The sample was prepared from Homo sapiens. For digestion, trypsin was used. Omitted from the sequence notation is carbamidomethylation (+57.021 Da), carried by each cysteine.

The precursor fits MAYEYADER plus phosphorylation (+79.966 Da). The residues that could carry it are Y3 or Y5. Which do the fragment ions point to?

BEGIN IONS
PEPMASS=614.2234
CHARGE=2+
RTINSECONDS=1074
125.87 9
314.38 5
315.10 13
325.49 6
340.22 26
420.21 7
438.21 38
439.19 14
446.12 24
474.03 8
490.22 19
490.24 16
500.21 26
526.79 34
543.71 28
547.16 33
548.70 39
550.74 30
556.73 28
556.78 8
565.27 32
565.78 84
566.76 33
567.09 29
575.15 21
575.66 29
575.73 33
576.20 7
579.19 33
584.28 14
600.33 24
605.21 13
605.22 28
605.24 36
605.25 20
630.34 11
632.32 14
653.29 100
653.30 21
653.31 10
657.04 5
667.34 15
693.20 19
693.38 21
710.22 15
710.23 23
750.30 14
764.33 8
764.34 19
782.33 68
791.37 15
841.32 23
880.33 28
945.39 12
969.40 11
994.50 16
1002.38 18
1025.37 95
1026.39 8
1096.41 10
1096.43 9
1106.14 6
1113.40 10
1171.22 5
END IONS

The modification sits at Y3, so the peptide is MAY[+79.9663]EYADER. Take b3 at 446.12, y5 at 653.29 and y6 at 782.33: this evidence fits Y3 and not Y5.

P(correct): 99%
Peak identities: 490.22 -> y4; 653.29 -> y5; 782.33 -> y6; 1025.37 -> y7; 1096.41 -> y8; 548.70 -> y8++; 446.12 -> b3; 575.15 -> b4; 764.33 -> y6-H2O; 547.16 -> a4; 605.22 -> precursor-H2O++